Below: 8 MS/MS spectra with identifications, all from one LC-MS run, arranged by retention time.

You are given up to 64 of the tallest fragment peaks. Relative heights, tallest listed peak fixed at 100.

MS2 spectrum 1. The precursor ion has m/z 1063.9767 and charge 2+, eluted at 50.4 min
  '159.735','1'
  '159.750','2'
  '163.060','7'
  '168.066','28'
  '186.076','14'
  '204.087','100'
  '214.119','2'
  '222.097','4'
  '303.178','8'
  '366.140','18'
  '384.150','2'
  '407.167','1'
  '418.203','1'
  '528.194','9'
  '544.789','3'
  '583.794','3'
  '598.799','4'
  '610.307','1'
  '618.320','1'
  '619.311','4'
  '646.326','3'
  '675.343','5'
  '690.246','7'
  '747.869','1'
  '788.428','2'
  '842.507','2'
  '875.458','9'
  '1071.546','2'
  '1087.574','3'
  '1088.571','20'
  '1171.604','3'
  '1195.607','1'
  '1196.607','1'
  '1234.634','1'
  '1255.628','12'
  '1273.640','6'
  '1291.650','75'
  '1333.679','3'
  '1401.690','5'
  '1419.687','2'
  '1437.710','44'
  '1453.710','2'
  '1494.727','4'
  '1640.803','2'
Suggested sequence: N[+1038.3751]VSLGSIDQR (confidence 0.90)
Mods: an N-glycan of composition HexNAc2Hex3Fuc1 on N1
Source protein: Uncharacterized protein (WBGene00104946, A0A8R1YFW3)
Position in protein: 3073-3082
Neutral mass: 2125.939 Da
Order not shown by the fragments: N1-V2, S6-I7, Q9-R10
Interpreted peaks:
m/z 168.066: ox HexNAc-2H2O
m/z 186.076: ox HexNAc-H2O
m/z 204.087: ox HexNAc
m/z 214.119: b2
m/z 303.178: y2
m/z 366.140: ox HexHexNAc
m/z 418.203: y3
m/z 528.194: ox Hex2HexNAc
m/z 544.789: Y0(2+)
m/z 618.320: y5
m/z 646.326: Y1(2+)
m/z 675.343: y6
m/z 747.869: Y2(2+)
m/z 788.428: y7
m/z 875.458: y8
m/z 1088.571: Y0
m/z 1291.650: Y1
m/z 1437.710: Y1+Fuc
m/z 1494.727: Y2

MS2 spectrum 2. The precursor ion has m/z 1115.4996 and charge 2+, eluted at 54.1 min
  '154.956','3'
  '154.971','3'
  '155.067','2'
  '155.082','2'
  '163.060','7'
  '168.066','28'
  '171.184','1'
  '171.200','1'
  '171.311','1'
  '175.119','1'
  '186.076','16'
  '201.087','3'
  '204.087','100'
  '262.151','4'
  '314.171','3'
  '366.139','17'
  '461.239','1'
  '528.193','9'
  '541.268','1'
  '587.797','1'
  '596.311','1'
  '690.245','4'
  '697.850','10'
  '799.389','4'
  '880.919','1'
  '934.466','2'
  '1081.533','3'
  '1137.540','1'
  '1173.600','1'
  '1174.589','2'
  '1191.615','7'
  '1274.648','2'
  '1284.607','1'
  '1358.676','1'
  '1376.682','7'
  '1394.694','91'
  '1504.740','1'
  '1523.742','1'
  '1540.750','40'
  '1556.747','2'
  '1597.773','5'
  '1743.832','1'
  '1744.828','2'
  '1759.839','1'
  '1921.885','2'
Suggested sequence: EAIFGGQN[+1038.3751]ISR (confidence 0.90)
Mods: an N-glycan of composition HexNAc2Hex3Fuc1 on N8
Source protein: Lam-2 (WBGene00276112, A0A2A6CR85)
Position in protein: 1238-1248
Neutral mass: 2228.985 Da
Order not shown by the fragments: E1-A2, G5-I9
Interpreted peaks:
m/z 168.066: ox HexNAc-2H2O
m/z 175.119: y1
m/z 186.076: ox HexNAc-H2O
m/z 201.087: b2
m/z 204.087: ox HexNAc
m/z 262.151: y2
m/z 314.171: b3
m/z 366.139: ox HexHexNAc
m/z 461.239: b4
m/z 528.193: ox Hex2HexNAc
m/z 596.311: Y0(2+)
m/z 697.850: Y1(2+)
m/z 1191.615: Y0
m/z 1394.694: Y1
m/z 1540.750: Y1+Fuc
m/z 1597.773: Y2
m/z 1743.832: Y2+Fuc
m/z 1744.828: Y2+Fuc 13C
m/z 1921.885: Y4

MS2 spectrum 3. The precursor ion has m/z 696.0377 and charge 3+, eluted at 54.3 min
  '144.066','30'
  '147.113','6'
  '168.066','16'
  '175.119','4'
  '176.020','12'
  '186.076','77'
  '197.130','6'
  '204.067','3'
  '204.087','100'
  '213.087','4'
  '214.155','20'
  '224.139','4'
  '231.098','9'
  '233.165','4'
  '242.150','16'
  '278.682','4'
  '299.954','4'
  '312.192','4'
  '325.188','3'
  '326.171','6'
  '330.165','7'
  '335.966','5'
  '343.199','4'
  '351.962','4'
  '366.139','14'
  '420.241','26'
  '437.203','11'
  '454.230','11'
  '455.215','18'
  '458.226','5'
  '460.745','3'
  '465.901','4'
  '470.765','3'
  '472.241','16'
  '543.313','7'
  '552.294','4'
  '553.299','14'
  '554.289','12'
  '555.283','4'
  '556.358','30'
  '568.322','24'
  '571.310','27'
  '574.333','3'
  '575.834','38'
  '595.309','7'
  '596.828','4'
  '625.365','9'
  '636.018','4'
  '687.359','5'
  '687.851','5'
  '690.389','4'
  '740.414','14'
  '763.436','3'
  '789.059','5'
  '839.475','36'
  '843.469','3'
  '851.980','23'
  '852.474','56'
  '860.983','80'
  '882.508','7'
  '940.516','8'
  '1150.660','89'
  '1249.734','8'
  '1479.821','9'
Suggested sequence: QITEVPLTPADGPVRK with O-linked sugar of composition HexNAc1Hex1 (+365.132 Da) (unlocalised) (confidence 0.90)
Neutral mass: 2085.091 Da
Interpreted peaks:
m/z 144.066: ox HexNAc fragment
m/z 147.113: y1
m/z 168.066: ox HexNAc-2H2O
m/z 186.076: ox HexNAc-H2O
m/z 197.130: int(VP)
m/z 204.087: ox HexNAc
m/z 213.087: int(TE-H2O)
m/z 214.155: a2
m/z 224.139: b2-H2O
m/z 231.098: int(TE)
m/z 242.150: b2
m/z 278.682: y5(2+)
m/z 312.192: int(PLT)
m/z 325.188: b3-H2O
m/z 326.171: b3-NH3
m/z 330.165: int(TEV)
m/z 343.199: b3
m/z 366.139: ox HexHexNAc
m/z 420.241: y8(2+)
m/z 454.230: b4-H2O
m/z 455.215: b4-NH3
m/z 470.765: y9(2+)
m/z 472.241: b4
m/z 543.313: a5
m/z 553.299: b5-H2O
m/z 554.289: b5-NH3
m/z 556.358: y5
m/z 571.310: b5
m/z 575.834: y11(2+)
m/z 595.309: int(PLTPAD)
m/z 625.365: y12(2+)
m/z 740.414: y14(2+)
m/z 763.436: b7-H2O
m/z 839.475: y8
m/z 860.983: Y0(2+)
m/z 940.516: y9
m/z 1150.660: y11
m/z 1249.734: y12
m/z 1479.821: y14

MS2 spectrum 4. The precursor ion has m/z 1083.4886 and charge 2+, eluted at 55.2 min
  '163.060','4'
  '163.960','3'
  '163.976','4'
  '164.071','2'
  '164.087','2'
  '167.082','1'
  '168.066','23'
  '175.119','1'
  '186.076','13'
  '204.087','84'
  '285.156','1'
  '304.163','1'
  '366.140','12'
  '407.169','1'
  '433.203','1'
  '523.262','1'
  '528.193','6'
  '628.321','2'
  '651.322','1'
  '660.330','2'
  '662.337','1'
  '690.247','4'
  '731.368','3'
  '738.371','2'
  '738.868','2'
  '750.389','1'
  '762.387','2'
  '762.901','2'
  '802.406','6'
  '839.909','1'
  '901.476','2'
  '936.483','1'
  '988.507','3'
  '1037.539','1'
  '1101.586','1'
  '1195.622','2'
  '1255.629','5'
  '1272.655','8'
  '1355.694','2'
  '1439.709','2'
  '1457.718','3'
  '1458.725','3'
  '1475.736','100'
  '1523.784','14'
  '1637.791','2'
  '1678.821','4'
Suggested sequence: GN[+892.3172]LSVAANLEER isolated at M+1 (confidence 0.90)
Mods: an N-glycan of composition HexNAc2Hex3 on N2
Source protein: Lam-1 (WBGene00098403, A0A2A6CB13)
Position in protein: 1504-1515
Neutral mass: 2164.963 Da (M+1 peak)
Order not shown by the fragments: G1-N2, N8-L9
Interpreted peaks:
m/z 168.066: ox HexNAc-2H2O
m/z 175.119: y1
m/z 186.076: ox HexNAc-H2O
m/z 204.087: ox HexNAc
m/z 285.156: b3
m/z 304.163: y2
m/z 366.140: ox HexHexNAc
m/z 433.203: y3
m/z 528.193: ox Hex2HexNAc
m/z 660.330: y5
m/z 731.368: y6
m/z 738.371: Y1(2+)
m/z 738.868: Y1(2+) 13C
m/z 802.406: y7
m/z 839.909: Y2(2+)
m/z 901.476: y8
m/z 988.507: y9
m/z 1101.586: y10
m/z 1272.655: Y0
m/z 1475.736: Y1
m/z 1678.821: Y2

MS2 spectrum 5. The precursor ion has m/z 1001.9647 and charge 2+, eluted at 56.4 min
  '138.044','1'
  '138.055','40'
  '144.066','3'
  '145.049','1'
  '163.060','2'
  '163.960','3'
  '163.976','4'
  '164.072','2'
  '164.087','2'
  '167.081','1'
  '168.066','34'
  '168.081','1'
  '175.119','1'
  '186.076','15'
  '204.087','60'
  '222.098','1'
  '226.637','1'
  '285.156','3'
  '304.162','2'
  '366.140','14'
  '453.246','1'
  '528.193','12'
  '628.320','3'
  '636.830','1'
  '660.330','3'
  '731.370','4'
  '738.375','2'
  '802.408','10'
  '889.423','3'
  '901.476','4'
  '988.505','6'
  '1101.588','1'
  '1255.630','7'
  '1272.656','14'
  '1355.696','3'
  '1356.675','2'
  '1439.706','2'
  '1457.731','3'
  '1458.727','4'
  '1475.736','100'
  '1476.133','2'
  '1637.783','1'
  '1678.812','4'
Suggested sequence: GN[+730.2644]LSVAANLEER (confidence 0.90)
Mods: an N-glycan of composition HexNAc2Hex2 on N2
Source protein: Lam-1 (WBGene00098403, A0A2A6CB13)
Position in protein: 1504-1515
Neutral mass: 2001.915 Da
Order not shown by the fragments: G1-N2, N8-E10
Interpreted peaks:
m/z 138.055: ox HexNAc fragment
m/z 144.066: ox HexNAc fragment
m/z 168.066: ox HexNAc-2H2O
m/z 175.119: y1
m/z 186.076: ox HexNAc-H2O
m/z 204.087: ox HexNAc
m/z 285.156: b3
m/z 304.162: y2
m/z 366.140: ox HexHexNAc
m/z 453.246: b5-H2O
m/z 528.193: ox Hex2HexNAc
m/z 636.830: Y0(2+)
m/z 660.330: y5
m/z 731.370: y6
m/z 738.375: Y1(2+)
m/z 802.408: y7
m/z 901.476: y8
m/z 988.505: y9
m/z 1101.588: y10
m/z 1272.656: Y0
m/z 1475.736: Y1
m/z 1678.812: Y2

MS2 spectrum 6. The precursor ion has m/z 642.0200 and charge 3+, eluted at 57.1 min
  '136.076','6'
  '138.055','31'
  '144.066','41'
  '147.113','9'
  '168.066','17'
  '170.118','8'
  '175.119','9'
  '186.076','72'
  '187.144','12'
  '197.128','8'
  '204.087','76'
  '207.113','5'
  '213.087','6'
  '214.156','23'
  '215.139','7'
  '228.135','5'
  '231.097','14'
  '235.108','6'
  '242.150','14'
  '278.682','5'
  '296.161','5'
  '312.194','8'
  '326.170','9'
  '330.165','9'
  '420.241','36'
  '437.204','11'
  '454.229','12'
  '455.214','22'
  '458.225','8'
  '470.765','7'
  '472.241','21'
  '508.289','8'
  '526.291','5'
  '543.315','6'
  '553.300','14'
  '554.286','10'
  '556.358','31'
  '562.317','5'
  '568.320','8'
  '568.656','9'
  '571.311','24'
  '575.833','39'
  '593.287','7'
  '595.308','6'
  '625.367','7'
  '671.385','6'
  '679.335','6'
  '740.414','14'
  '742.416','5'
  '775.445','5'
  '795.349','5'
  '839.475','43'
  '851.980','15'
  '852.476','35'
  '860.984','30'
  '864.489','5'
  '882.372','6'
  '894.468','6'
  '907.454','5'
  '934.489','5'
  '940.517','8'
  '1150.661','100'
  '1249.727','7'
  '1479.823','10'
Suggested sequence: QITEVPLTPADGPVRK with O-linked sugar of composition HexNAc1 (+203.079 Da) (unlocalised) (confidence 0.90)
Neutral mass: 1923.038 Da
Interpreted peaks:
m/z 138.055: ox HexNAc fragment
m/z 144.066: ox HexNAc fragment
m/z 147.113: y1
m/z 168.066: ox HexNAc-2H2O
m/z 186.076: ox HexNAc-H2O
m/z 187.144: int(IT-CO)
m/z 197.128: int(VP)
m/z 204.087: ox HexNAc
m/z 213.087: int(TE-H2O)
m/z 214.156: a2
m/z 215.139: int(IT)
m/z 231.097: int(TE)
m/z 242.150: b2
m/z 278.682: y5(2+)
m/z 312.194: int(PLT)
m/z 326.170: b3-NH3
m/z 330.165: int(TEV)
m/z 420.241: y8(2+)
m/z 454.229: b4-H2O
m/z 455.214: b4-NH3
m/z 470.765: y9(2+)
m/z 472.241: b4
m/z 543.315: a5
m/z 553.300: b5-H2O
m/z 554.286: b5-NH3
m/z 556.358: y5
m/z 571.311: b5
m/z 575.833: y11(2+)
m/z 595.308: int(PLTPAD)
m/z 625.367: y12(2+)
m/z 671.385: y6
m/z 740.414: y14(2+)
m/z 742.416: y7
m/z 839.475: y8
m/z 860.984: Y0(2+)
m/z 864.489: b8-H2O
m/z 940.517: y9
m/z 1150.661: y11
m/z 1249.727: y12
m/z 1479.823: y14

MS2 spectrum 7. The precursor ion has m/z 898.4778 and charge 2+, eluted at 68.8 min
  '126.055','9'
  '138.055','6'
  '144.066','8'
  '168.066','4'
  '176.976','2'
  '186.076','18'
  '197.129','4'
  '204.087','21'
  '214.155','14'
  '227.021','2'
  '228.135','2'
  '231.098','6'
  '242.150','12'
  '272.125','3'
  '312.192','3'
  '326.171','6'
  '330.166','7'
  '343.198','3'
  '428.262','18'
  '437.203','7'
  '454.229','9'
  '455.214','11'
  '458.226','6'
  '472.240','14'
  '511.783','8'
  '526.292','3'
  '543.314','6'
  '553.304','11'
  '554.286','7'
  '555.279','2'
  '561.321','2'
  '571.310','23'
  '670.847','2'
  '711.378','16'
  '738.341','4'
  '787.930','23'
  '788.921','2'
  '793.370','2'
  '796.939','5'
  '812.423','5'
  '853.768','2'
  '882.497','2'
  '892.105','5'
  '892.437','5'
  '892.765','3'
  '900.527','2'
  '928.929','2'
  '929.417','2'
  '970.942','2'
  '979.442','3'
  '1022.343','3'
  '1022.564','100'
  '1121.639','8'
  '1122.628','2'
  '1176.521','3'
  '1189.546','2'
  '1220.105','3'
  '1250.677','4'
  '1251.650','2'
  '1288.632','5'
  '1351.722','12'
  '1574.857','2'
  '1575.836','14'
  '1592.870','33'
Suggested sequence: QITEVPLTPADGPVR + O-linked sugar of composition HexNAc1 (+203.079 Da) (site open) (confidence 0.90)
Neutral mass: 1794.941 Da
Interpreted peaks:
m/z 138.055: ox HexNAc fragment
m/z 144.066: ox HexNAc fragment
m/z 168.066: ox HexNAc-2H2O
m/z 186.076: ox HexNAc-H2O
m/z 197.129: int(VP)
m/z 204.087: ox HexNAc
m/z 214.155: a2
m/z 231.098: int(TE)
m/z 242.150: b2
m/z 312.192: int(PLT)
m/z 326.171: b3-NH3
m/z 330.166: int(TEV)
m/z 343.198: b3
m/z 428.262: y4
m/z 454.229: b4-H2O
m/z 455.214: b4-NH3
m/z 472.240: b4
m/z 511.783: y10(2+)
m/z 543.314: a5
m/z 553.304: b5-H2O
m/z 554.286: b5-NH3
m/z 561.321: y11(2+)
m/z 571.310: b5
m/z 711.378: y7
m/z 796.939: Y0(2+)
m/z 812.423: y8
m/z 882.497: b8
m/z 1022.564: y10
m/z 1121.639: y11
m/z 1250.677: y12
m/z 1351.722: y13
m/z 1592.870: Y0

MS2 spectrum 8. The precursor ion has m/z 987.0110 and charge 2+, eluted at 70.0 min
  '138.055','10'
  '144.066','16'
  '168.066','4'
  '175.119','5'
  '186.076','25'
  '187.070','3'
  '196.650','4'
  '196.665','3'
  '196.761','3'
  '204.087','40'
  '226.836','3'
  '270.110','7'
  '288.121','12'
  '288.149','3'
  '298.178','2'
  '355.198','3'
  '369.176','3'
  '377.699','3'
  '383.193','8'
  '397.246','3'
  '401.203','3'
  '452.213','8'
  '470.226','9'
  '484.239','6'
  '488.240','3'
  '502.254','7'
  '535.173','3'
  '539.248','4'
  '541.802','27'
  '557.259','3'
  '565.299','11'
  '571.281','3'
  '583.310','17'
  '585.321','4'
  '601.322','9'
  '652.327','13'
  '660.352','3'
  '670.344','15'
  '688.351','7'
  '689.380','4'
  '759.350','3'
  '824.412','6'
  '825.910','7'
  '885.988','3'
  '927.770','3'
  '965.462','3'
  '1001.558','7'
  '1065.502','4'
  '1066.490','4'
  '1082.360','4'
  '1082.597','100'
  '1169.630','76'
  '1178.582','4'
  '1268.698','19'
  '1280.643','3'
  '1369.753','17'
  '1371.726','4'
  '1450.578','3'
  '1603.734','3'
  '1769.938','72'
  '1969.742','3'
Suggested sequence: GETITVSPPAQTNSLVR with O-linked sugar of composition HexNAc1 (+203.079 Da) (unlocalised) (confidence 0.90)
Neutral mass: 1972.007 Da
Interpreted peaks:
m/z 138.055: ox HexNAc fragment
m/z 144.066: ox HexNAc fragment
m/z 168.066: ox HexNAc-2H2O
m/z 175.119: y1
m/z 186.076: ox HexNAc-H2O
m/z 187.070: b2
m/z 204.087: ox HexNAc
m/z 270.110: b3-H2O
m/z 288.121: b3
m/z 383.193: b4-H2O
m/z 401.203: b4
m/z 484.239: b5-H2O
m/z 502.254: b5
m/z 541.802: y10(2+)
m/z 583.310: b6-H2O
m/z 585.321: y11(2+)
m/z 601.322: b6
m/z 670.344: b7-H2O
m/z 688.351: b7
m/z 1082.597: y10
m/z 1169.630: y11
m/z 1268.698: y12
m/z 1369.753: y13
m/z 1769.938: Y0

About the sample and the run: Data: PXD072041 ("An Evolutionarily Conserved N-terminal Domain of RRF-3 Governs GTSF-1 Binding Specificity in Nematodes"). Species listed for the study: Caenorhabditis briggsae and Pristionchus pacificus. Sample details: material: whole animals (gravid adults); genotype: wild type; treatment: IgG control (rabbit IgG); time: adult; extract: immunoprecipitation. Cleaved with trypsin. The instrument in this experiment was Q Exactive Plus; ions were fragmented by HCD.